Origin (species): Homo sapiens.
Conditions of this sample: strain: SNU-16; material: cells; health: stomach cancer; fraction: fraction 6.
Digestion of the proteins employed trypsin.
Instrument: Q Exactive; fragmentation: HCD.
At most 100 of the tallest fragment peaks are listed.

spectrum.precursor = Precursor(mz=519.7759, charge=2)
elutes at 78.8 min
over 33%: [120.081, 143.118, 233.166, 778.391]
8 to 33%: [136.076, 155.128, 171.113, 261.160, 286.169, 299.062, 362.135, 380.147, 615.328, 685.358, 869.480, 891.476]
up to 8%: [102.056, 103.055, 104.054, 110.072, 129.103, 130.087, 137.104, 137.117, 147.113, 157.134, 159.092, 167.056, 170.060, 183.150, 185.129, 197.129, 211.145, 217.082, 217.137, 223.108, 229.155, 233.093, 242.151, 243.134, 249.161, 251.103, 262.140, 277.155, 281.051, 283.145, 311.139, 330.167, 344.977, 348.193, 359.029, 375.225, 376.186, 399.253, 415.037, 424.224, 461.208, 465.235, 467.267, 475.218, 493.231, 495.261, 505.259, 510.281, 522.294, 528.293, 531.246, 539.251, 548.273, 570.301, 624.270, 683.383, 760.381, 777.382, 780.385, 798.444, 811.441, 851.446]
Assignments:
102.056,E immonium
104.054,M immonium
120.081,F immonium
136.076,Y immonium
137.117,y1-H2O+
155.128,y1+
217.082,int(SE)
223.108,int(YS-CO)
233.093,int(YS-H2O)
233.166,a2+
243.134,int(EL)
249.161,int(LY-CO)
251.103,int(YS)
261.160,b2+
277.155,int(LY)
286.169,y2+
330.167,int(SEL)
362.135,int(YSE-H2O)
380.147,int(YSE)
399.253,y3+
424.224,b3+
461.208,int(SELM)
493.231,int(LYSE)
510.281,y4-H2O+
528.293,y4+
615.328,y5+
760.381,y6-H2O+
778.391,y6+
891.476,y7+
Best candidate: FLYSELMK(+8.01)
Est. probability: 99%
Next best: n/a
Mods: a heavy SILAC label on K8
Elemental formula: C43[13C]6H75N7[15N]2O13S
Monoisotopic mass: 1037.5347 Da
Explained intensity: 63%
Backbone bonds with an ion: 7 of 7
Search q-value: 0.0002
Taxon: Homo sapiens
Neutral mass: 1037.537 Da